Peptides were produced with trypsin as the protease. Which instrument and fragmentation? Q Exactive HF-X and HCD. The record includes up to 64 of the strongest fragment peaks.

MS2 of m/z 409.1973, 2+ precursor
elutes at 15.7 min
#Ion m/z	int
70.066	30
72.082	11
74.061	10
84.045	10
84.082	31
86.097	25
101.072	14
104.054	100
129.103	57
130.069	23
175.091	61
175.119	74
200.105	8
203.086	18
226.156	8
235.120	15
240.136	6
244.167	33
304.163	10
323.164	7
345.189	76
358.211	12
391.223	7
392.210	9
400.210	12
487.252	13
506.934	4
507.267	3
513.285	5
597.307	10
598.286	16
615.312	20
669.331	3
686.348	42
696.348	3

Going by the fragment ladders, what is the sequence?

Neutral mass 816.380 Da (precursor m/z 409.1973, 2+).

y series, read from the C-terminus, starting from water plus a proton (19.018):
y2 244.167: +225.149 = possibly K + P (order not shown)
y3 358.211: +114.044 = N
y4 487.252: +129.041 = E
y5 615.312: +128.060 = Q
y6 686.348: +71.036 = A
MH+ - last y ion: 131.04 = M

Combined: MAQEN<gap 225.149>. These steps give only the mass of each gap.

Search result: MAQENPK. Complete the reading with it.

PK weighs 225.148, for the gap of 225.149.
Total: 816.380 Da calculated, 816.380 Da from the precursor.

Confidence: 0.99
Assigned peaks: 70.066 -> imm. P, 84.045 -> imm. E-H2O, 84.082 -> imm. K-NH3, 101.072 -> imm. Q, 104.054 -> imm. M, 129.103 -> y1-H2O, 175.091 -> a2, 200.105 -> internal AQ, 203.086 -> b2, 226.156 -> y2-H2O, 244.167 -> y2, 358.211 -> y3, 487.252 -> y4, 597.307 -> y5-H2O, 598.286 -> y5-NH3, 615.312 -> y5, 686.348 -> y6